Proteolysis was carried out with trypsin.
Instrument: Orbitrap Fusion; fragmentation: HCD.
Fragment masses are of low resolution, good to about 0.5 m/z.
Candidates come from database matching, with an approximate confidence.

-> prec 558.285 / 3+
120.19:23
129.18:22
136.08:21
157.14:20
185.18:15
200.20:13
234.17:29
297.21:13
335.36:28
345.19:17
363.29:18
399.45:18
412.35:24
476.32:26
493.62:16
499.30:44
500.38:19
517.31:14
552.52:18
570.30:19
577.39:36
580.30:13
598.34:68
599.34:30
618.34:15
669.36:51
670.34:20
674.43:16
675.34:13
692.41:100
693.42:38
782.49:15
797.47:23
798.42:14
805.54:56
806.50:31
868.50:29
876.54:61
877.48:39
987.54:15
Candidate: SPQADVAQALDTLESK 98%
Molecular formula: C70H117N19O28
Monoisotopic mass: 1671.8315 Da
Explained intensity: 80%
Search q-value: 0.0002
Measured neutral mass: 1671.833 Da
Stretches of unproven order: S1-P2, Q3-D5, S15-K16
Annotation: 129.18 y1-H2O | 157.14 a2 | 185.18 b2 | 234.17 y2 | 335.36 b7²⁺ | 345.19 y3-H2O | 363.29 y3 | 399.45 b8²⁺ | 476.32 y4 | 499.30 b5 | 500.38 b5+i | 552.52 prec-H2O³⁺ | 577.39 y5 | 580.30 b6-H2O | 598.34 b6 | 669.36 b7 | 670.34 b7+i | 674.43 y6-H2O | 692.41 y6 | 693.42 y6+i | 797.47 b8 | 798.42 b8+i | 805.54 y7 | 806.50 y7+i | 868.50 b9 | 876.54 y8 | 877.48 y8+i | 987.54 y9-NH3